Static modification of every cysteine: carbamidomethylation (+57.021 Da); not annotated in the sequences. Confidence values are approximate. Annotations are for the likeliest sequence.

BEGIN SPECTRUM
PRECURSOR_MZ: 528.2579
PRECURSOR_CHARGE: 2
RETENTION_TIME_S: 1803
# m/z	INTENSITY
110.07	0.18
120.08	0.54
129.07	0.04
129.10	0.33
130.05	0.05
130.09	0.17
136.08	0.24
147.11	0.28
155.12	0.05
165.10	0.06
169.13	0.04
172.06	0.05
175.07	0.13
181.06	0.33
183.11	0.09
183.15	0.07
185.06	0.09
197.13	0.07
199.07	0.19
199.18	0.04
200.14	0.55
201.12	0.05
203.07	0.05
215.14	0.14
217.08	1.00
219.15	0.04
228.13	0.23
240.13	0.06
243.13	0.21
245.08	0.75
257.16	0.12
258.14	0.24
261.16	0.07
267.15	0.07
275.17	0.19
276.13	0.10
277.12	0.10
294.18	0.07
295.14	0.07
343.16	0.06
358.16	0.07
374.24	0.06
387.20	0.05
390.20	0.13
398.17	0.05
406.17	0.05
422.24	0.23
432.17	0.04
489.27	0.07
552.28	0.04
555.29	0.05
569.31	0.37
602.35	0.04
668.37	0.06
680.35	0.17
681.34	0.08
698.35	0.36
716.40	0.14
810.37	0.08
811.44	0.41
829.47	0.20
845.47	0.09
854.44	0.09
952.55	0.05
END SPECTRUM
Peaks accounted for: y1 +K at 147.11, y2 +Q at 275.17, y3 +F at 422.24, y4 +F at 569.31, y5 +E at 698.35, y6 +L at 811.44, b2 +DE at 245.08, b3 +L at 358.16, y1-H2O at 129.10, y1-NH3 at 130.09, y2-H2O at 257.16, y2-NH3 at 258.14, y5-H2O at 680.35, a2 at 217.08, int. EL-CO at 215.14, int. EL at 243.13, int. FF-CO at 267.15, int. FQ at 276.13, int. EF at 277.12, int. FF at 295.14, int. LEF at 390.20, F immonium at 120.08
Rank 1: DELEFFQK (0.99)
Molecular formula: C49H70N10O16 | Intensity explained: 59% | Precursor neutral mass: 1054.501 Da

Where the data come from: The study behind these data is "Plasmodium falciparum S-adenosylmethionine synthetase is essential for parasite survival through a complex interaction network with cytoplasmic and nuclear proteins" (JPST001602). The protein sample was treated with trypsin for digestion. Method used for fragmentation: HCD.